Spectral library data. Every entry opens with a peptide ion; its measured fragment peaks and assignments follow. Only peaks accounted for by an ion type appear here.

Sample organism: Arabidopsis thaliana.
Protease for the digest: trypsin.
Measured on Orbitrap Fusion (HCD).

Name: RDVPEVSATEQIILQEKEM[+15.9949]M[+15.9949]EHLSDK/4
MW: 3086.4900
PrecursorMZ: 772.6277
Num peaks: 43
227.173 10 int(II)
231.097 8 int(TE)
240.097 10 int(EQ-H2O)
258.107 12 int(EQ)
262.140 8 y2+
348.686 13 b6++
349.170 21 y3+
359.156 12 int(TEQ)
371.200 28 b3+
383.197 20 b7-H2O++
392.200 11 b7++
418.718 16 b8-H2O++
469.241 20 b9-H2O++
533.761 27 b10-H2O++
597.297 100 b5+
597.789 12 b11-H2O++
599.308 16 y5+
663.329 11 b12++
668.370 11 a6+
696.366 60 b6+
760.325 24 y12-NH3++
765.382 39 b7-H2O+
768.839 11 y12++
769.343 17 y12++ isotope
783.399 42 b7+
793.377 34 y13-CH4SO++
825.379 40 y13++
849.920 29 y14-CH4SO++
854.434 52 b8+
881.916 79 y14++
906.456 22 y15-CH4SO++
937.476 15 b9-H2O+
938.463 34 y15++
955.484 23 b9+
970.493 17 y16-CH4SO++
993.976 13 y16-NH3++
1002.487 24 y16++
1067.009 13 y17++
1067.515 23 b10-NH3+
1084.526 33 b10+
1117.529 22 y18++
1212.582 48 b11+
1325.670 17 b12+
Conf.: 99%

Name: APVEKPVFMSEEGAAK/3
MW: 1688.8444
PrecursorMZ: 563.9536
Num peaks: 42
102.054 3 imm. E
104.052 11 imm. M
120.080 52 imm. F
129.102 75 y1-H2O+
130.086 9 y1-NH3+
141.102 42 a2+
147.113 26 y1+
169.097 30 b2+
169.133 46 int(PV-CO)
197.128 27 int(PV)
201.124 6 y2-NH3+
218.150 13 y2+
229.118 5 int(VE)
240.134 36 int(EK-H2O)
258.145 8 int(EK)
268.166 6 b3+
289.187 5 y3+
326.172 13 int(PVE)
344.197 15 int(PVF)
346.209 21 y4+
411.687 6 y8++
454.267 14 int(PVEK)
472.293 7 int(KPVF)
475.251 28 y5+
540.278 31 y15+++
540.612 57 y15+++ isotope
583.289 13 y11++
604.295 24 y6+
647.332 17 y12++
673.310 6 y7-H2O+
691.327 100 y7+
702.848 7 y13-H2O++
721.432 7 b7+
752.386 6 y14-H2O++
761.386 12 y14++
761.887 16 y14++ isotope
809.910 9 y15++
810.415 12 y15++ isotope
822.369 56 y8+
868.490 7 b8+
969.437 39 y9+
1165.556 56 y11+
Conf.: 99%

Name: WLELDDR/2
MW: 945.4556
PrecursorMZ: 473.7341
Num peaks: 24
86.096 43 imm. L/I
102.055 3 imm. E
112.086 2 imm. R-NH3
158.092 3 y1-NH3+
159.091 78 imm. W
175.119 43 y1+
215.139 5 int(LE-CO)
225.123 3 int(LE-H2O)
231.060 1 int(DD)
243.134 6 int(LE)
272.175 60 a2+
273.119 7 y2-NH3+
290.146 73 y2+
300.170 9 b2+
388.146 4 y3-NH3+
405.172 16 y3+
429.208 2 b3+
465.223 4 precursor-NH3++
501.234 3 y4-NH3+
518.255 30 y4+
629.286 28 y5-H2O+
630.272 3 y5-NH3+
647.296 100 y5+
760.379 66 y6+
Conf.: 99%